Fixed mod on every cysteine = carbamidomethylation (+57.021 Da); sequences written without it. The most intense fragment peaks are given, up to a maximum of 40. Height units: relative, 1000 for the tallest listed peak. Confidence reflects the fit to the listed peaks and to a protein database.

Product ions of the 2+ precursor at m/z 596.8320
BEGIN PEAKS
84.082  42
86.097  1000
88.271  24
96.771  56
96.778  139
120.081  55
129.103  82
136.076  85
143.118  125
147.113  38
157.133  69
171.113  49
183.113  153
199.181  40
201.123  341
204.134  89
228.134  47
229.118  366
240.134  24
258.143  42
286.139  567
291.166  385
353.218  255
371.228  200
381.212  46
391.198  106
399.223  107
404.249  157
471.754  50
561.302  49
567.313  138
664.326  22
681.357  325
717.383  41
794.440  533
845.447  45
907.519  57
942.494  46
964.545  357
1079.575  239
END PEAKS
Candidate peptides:
- LDGLLNYISGK | 99%
Mods: none
Calculated mass: 1191.6499 Da
Mass error: -0.4 ppm
Matched intensity: 84%
Bonds covered: 10 of 10
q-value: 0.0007
Precursor neutral mass: 1191.649 Da
Order not shown by the fragments: none
Assignments:
| m/z | ion |
|---|---|
| 147.113 | y1 |
| 204.134 | y2 |
| 291.166 | y3 |
| 404.249 | y4 |
| 567.313 | y5 |
| 681.357 | y6 |
| 794.440 | y7 |
| 907.519 | y8 |
| 964.545 | y9 |
| 1079.575 | y10 |
| 229.118 | b2 |
| 286.139 | b3 |
| 399.223 | b4 |
| 129.103 | y1-18 |
| 664.326 | y6-17 |
| 381.212 | b4-18 |
| 201.123 | a2 |
| 258.143 | a3 |
| 371.228 | a4 |
| 143.118 | internal GL-28 |
| 171.113 | internal GL |
| 228.134 | internal LN |
| 391.198 | internal LNY |
| 84.082 | K-17 immonium |
| 86.097 | L/I immonium |
| 136.076 | Y immonium |

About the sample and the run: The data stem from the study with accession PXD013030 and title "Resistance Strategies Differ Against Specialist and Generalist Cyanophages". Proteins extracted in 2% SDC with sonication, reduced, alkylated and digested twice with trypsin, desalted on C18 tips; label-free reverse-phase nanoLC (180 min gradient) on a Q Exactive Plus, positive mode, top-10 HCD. Sample conditions: organism: Synechococcus; treatment: cyanophage infection. Digestion enzyme: trypsin. Fragmentation was done with HCD.